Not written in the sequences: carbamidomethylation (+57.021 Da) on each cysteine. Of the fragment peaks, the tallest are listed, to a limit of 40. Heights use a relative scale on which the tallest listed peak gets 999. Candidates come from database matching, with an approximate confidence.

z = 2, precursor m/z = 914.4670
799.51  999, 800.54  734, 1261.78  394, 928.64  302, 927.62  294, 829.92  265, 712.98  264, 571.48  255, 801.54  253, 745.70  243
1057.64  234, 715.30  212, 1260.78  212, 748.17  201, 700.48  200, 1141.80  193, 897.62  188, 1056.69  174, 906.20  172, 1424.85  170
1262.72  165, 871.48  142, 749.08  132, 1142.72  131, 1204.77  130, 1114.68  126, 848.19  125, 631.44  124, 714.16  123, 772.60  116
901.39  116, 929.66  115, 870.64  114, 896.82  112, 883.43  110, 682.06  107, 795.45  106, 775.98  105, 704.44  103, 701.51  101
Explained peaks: 799.51 (y7), 927.62 (y8 +K), 1056.69 (y9 +E), 1260.78 (y11 +GF), 748.17 (y13 2+ +AY), 772.60 (b7), 901.39 (b8 +E), 883.43 (b8-H2O)
Shortlist:
#1 GLYAYGFEKPSAIQQR [0.90]
Modified residues: none; Chemical formula: C84H126N22O24; Monoisotopic mass: 1826.9315 Da; Precursor mass error: -6.6 ppm; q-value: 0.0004; Taxon: Chlamydomonas reinhardtii; Measured neutral mass: 1826.919 Da

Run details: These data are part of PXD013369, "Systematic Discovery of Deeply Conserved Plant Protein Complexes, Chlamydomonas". This sample is of Chlamydomonas reinhardtii origin. Sample conditions: run type: fraction series; strain: UTEX 2337 (cell wall-less); material: whole cells; extract: nuclear extract (CelLytic PN kit); method: size exclusion fractionation (BioSep-SEC-s4000), Orbitrap Fusion; fraction: 34. Digest: trypsin. Expect fragment mass errors of up to 0.5 m/z.